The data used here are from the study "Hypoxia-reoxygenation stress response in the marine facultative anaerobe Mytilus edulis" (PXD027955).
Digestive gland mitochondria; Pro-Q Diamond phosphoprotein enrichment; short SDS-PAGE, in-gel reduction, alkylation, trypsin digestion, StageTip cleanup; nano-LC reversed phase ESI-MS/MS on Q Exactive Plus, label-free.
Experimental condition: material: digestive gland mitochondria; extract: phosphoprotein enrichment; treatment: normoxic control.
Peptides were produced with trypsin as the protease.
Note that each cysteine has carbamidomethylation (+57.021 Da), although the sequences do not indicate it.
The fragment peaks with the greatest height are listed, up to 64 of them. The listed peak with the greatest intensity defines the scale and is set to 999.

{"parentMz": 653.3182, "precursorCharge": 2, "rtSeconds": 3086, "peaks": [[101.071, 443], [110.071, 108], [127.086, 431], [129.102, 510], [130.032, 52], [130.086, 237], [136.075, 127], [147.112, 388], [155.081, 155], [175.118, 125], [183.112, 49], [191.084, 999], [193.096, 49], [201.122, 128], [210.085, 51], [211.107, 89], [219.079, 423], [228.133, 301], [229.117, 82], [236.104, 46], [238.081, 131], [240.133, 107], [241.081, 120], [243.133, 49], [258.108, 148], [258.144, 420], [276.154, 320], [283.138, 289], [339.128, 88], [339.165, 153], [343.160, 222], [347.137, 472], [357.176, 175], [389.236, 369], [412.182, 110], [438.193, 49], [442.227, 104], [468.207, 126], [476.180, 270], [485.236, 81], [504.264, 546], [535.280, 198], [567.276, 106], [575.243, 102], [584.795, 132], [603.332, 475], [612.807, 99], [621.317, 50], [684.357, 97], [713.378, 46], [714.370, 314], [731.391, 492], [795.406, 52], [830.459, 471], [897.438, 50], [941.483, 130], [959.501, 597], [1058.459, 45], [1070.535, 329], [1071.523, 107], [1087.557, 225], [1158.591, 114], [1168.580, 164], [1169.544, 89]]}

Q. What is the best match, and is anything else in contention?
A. M[Oxidation]AQEVQVDIEK, near certain

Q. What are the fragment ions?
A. 147.112: y1 | 276.154: y2 | 389.236: y3 | 504.264: y4 | 603.332: y5 | 731.391: y6 | 830.459: y7 | 959.501: y8 | 1087.557: y9 | 1158.591: y10 | 219.079: b2 | 347.137: b3 | 476.180: b4 | 575.243: b5 | 129.102: y1-H2O | 130.086: y1-NH3 | 258.144: y2-H2O | 713.378: y6-H2O | 714.370: y6-NH3 | 941.483: y8-H2O | 1070.535: y9-NH3 | 535.280: y9-H2O^2 | 155.081: b2-CH4SO | 283.138: b3-CH4SO | 412.182: b4-CH4SO | 191.084: a2 | 621.317: prec-CH4SO^2 | 201.122: int. EV-CO | 211.107: int. EV-H2O | 228.133: int. VQ | 229.117: int. EV | 243.133: int. IE | 258.108: int. QE | 339.165: int. QEV-H2O | 343.160: int. QVD | 357.176: int. QEV | 442.227: int. VQVD | 485.236: int. QEVQ | 101.071: Q immonium

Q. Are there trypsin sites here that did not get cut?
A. None.

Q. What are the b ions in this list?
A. b2, b3, b4 and b5.

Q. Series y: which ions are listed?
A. y1, y2, y3, y4, y5, y6, y7, y8, y9 and y10.

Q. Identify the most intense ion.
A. For m/z 191.084, the assignment is a2: the first 2 residues (MA), charge 1+, minus CO.